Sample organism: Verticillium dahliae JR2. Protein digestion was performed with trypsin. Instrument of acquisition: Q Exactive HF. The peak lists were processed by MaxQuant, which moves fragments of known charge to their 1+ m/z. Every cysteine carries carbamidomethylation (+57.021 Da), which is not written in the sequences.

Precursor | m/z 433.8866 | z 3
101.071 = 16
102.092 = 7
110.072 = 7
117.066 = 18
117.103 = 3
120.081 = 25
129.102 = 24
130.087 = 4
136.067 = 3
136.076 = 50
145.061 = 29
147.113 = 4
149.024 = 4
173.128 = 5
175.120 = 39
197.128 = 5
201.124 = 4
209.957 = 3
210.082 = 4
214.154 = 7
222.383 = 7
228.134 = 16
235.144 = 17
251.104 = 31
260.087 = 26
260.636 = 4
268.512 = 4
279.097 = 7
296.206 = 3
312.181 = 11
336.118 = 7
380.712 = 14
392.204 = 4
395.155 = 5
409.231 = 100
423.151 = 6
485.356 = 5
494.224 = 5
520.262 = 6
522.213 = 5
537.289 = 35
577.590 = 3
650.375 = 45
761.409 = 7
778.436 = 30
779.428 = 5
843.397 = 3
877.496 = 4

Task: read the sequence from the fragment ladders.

Since the precursor at m/z 433.8866 has charge 3+, its neutral mass is 1298.638 Da.

The y series goes from the C-terminus, and its starting value is water plus a proton (19.018):
y1 175.120: +156.102 = R
y2 312.181: +137.061 = H
y3 409.231: +97.050 = P
y4 537.289: +128.058 = Q
y5 650.375: +113.086 = L/I
y6 778.436: +128.061 = Q
y7 877.496: +99.060 = V
Taking the last y ion from MH+ leaves 422.15 = a gap, not read here

b series read N-terminus first; origin at a proton (1.007):
b2 145.061: +144.054 = possibly G + S
b3 260.087: +115.026 = D
b4 423.151: +163.064 = Y
b5 522.213: +99.062 = V

Partial sequence: [gap 144.054]DYVQLQPHR. Leu and Ile weigh the same, so both are written L.

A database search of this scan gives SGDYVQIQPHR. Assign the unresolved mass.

144.054 = SG (calculated 144.053)
Its calculated mass is 1298.637 Da, and the precursor gives 1298.638.

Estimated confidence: 99%
What each peak is:
101.071  immonium Q
110.072  immonium H
117.066  a2
136.076  immonium Y
145.061  b2
175.120  y1
228.134  internal VQ
251.104  internal DY-CO
260.087  b3
260.636  y4-NH3(2+)
279.097  internal DY
312.181  y2
336.118  internal GDY
392.204  y3-NH3
395.155  a4
409.231  y3
423.151  b4
494.224  a5
520.262  y4-NH3
522.213  b5
537.289  y4
650.375  y5
761.409  y6-NH3
778.436  y6
877.496  y7